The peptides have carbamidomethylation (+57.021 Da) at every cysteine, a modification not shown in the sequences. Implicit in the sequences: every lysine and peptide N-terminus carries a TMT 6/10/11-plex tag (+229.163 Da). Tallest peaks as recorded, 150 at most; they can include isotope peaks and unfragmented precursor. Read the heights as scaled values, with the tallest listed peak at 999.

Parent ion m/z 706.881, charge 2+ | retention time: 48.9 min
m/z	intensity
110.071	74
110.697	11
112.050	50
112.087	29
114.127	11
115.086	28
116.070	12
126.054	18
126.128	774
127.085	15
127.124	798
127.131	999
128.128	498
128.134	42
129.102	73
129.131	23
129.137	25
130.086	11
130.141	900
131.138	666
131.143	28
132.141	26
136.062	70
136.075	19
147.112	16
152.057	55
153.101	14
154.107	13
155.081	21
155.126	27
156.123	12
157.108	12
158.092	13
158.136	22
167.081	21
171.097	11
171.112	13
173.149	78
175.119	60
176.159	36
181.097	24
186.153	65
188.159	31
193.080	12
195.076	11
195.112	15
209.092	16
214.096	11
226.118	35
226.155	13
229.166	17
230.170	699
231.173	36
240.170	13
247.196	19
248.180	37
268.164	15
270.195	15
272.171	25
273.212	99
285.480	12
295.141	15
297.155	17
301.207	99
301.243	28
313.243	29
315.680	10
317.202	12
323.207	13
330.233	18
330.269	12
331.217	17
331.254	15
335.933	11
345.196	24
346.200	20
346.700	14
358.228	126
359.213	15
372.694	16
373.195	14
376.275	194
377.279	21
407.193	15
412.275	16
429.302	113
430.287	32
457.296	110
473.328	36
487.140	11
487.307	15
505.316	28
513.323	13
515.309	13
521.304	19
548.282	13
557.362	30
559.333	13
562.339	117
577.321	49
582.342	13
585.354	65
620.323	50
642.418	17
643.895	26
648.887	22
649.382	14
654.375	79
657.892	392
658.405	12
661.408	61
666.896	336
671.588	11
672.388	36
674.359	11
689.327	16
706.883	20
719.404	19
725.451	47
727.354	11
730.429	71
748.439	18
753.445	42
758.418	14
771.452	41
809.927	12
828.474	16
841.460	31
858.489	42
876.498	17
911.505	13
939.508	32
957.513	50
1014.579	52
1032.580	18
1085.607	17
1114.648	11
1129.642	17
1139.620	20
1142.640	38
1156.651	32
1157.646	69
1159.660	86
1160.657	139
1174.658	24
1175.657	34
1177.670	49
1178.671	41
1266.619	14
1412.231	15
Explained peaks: tag reporter 127.131, tag reporter 130.141, tag reporter 127.124, tag reporter 126.128, intact tag 230.170, tag reporter 131.138, tag reporter 128.128, p-H3PO4++ 657.892, y1+ 376.275, b2+ 358.228, y3+ 562.339, a3+ 429.302, b3+ 457.296, a1+ 273.212, b1+ 301.207, b5-H3PO4+ 654.375, y5-H3PO4+ 730.429, b4+ 585.354, y4+ 661.408, y8-H3PO4+ 1014.579, y6-H3PO4+ 858.489, b6-H3PO4+ 753.445, tag reporter 128.134, intact tag M+1 231.173, b8-H3PO4+ 939.508, a4+ 557.362, y2+ 505.316, tag reporter 131.143, tag reporter M+1 132.141, tag reporter 129.137, tag reporter 129.131, y1+ M+1 377.279, p++ 706.883, a2+ 330.233, y2-H2O+ 487.307
Peptide candidates:
1) AGVQS[Phospho]VGEK (confidence 99%)
PTMs: phosphorylation on S5 | Elemental formula: C52[13C]8H104N13[15N]2O21P | Monoisotopic mass: 1411.7478 Da | Share of listed intensity explained: 70% | Bonds covered: 8 of 8 | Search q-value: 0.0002 | Protein match: Zinc finger CCCH domain-containing protein 18 (ZC3H18, Q86VM9) | Neutral mass: 1411.747 Da | Order not shown by the fragments: none

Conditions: The sample was prepared from Homo sapiens. The digesting enzyme was trypsin. Data were collected on Q Exactive.